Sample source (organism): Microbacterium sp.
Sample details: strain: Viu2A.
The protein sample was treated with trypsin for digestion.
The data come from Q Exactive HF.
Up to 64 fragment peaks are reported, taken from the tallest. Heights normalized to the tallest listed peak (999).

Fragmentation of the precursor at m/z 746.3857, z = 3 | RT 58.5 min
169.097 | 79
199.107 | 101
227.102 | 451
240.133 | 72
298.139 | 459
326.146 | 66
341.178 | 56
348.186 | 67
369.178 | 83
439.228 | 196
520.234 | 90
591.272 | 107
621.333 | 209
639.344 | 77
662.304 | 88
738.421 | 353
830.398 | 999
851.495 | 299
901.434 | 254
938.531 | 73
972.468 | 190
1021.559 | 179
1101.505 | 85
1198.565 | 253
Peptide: TSHITVVLSTPEAAPAAAGDSNK, firm
Modified residues: none
Theoretical neutral mass: 2236.1335 Da
Mass error: +0.8 ppm
Share of listed intensity explained: 92%
Protein match: 50S ribosomal protein L22 (rplV, A0ACD4B4S6)
Measured neutral mass: 2236.135 Da
Residues the ladder does not order: T1-H3, T5-V6, V7-L8, P15-A16, G19-D20, S21-K23
What each peak is:
m/z 169.097: internal AP
m/z 199.107: internal TP
m/z 227.102: internal PE
m/z 240.133: internal AAP
m/z 298.139: internal PEA
m/z 326.146: b3
m/z 348.186: y3
m/z 369.178: internal PEAA
m/z 439.228: b4
m/z 520.234: y5
m/z 591.272: y6
m/z 621.333: b6-H2O
m/z 639.344: b6
m/z 662.304: y7
m/z 830.398: y9
m/z 851.495: b8
m/z 901.434: y10
m/z 938.531: b9
m/z 972.468: y11
m/z 1021.559: b10-H2O
m/z 1101.505: y12
m/z 1198.565: y13